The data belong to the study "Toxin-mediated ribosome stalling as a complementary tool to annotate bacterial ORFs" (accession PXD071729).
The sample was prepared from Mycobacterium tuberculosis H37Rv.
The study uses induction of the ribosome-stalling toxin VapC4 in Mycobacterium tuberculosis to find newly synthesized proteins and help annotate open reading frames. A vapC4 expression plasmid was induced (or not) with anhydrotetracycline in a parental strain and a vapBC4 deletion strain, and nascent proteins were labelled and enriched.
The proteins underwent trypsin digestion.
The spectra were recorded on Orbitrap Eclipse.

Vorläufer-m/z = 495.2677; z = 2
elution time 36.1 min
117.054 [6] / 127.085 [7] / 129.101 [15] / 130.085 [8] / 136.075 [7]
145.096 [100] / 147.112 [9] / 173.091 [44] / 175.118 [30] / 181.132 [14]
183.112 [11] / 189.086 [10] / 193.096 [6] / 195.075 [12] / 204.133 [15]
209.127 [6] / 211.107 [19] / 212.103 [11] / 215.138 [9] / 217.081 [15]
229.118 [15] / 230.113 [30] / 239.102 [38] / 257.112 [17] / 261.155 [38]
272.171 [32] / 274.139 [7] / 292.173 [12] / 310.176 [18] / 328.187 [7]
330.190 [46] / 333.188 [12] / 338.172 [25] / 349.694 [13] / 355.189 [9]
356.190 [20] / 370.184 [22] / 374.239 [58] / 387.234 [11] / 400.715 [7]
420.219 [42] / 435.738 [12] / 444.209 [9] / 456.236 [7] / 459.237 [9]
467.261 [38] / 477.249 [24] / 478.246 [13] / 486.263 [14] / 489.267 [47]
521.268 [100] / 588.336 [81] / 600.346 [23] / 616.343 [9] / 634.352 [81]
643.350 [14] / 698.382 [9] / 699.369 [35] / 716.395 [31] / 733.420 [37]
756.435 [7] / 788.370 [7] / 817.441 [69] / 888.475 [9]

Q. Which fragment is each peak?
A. 145.096 -> a2+, 588.336 -> y6+, 817.441 -> y8+, 374.239 -> y4+, 489.267 -> y5+, 173.091 -> b2+, 261.155 -> y3+, 699.369 -> y7-NH3+, 716.395 -> y7+, 129.101 -> y1-H2O+, 204.133 -> y2+, 486.263 -> prec-H2O++, 349.694 -> y7-H2O++, 435.738 -> y9-H2O++, 147.112 -> y1+, 888.475 -> y9+, 698.382 -> y7-H2O+, 444.209 -> internal TQVD, 130.085 -> y1-NH3+, 328.187 -> internal VDL, 400.715 -> y8-NH3++, 274.139 -> b3+

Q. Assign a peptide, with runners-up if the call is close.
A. TATQVDLGGK (prob. 99%)